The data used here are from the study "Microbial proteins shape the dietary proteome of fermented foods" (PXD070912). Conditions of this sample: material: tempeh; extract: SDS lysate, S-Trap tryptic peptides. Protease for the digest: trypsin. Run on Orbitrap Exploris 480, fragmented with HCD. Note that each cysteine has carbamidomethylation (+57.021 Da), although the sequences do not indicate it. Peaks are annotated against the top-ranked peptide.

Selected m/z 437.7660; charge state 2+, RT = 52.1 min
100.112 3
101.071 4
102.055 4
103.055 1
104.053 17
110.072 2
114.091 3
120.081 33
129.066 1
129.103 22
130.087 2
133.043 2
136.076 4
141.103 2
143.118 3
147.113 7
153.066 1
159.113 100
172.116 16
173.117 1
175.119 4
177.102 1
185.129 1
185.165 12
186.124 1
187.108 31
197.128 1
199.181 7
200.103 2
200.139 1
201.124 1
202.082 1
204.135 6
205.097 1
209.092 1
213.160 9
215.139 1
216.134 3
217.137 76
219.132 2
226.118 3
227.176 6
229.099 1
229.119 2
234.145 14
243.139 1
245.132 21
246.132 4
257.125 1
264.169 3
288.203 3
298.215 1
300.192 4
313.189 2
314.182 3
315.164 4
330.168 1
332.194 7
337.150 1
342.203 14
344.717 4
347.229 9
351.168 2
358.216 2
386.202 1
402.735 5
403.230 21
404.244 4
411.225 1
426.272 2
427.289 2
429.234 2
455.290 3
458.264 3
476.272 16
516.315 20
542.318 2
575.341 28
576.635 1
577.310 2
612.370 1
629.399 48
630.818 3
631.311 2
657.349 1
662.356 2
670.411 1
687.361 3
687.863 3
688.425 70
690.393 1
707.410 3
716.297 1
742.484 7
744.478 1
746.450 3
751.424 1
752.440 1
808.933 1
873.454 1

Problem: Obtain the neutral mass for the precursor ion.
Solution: With 1.00728 as the proton mass, (m/z − 1.00728) × 2 = 873.517 Da.

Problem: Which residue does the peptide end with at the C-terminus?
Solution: Lysine, i.e. K.

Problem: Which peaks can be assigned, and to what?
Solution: 147.11 (y1); 234.15 (y2); 347.23 (y3); 476.27 (y4); 575.34 (y5); 688.43 (y6); 344.72 (y6(2+)); 187.11 (b2); 300.19 (b3); 129.10 (y1-H2O); 130.09 (y1-NH3); 216.13 (y2-H2O); 458.26 (y4-H2O); 670.41 (y6-H2O); 159.11 (a2); 330.17 (int. EIS); 342.20 (int. IVE); 429.23 (int. VEIS); 455.29 (int. IVEI); 102.06 (E immonium)

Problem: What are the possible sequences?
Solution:
  SVIVEISK (fairly confident, 95%)
Probably co-isolated: MIIIAQGK/2 at m/z 437.26, with 204.14 (y2); 245.13 (b2); 332.19 (y3); 358.22 (b3); 403.23 (y4); 516.32 (y5); 629.40 (y6); 742.48 (y7)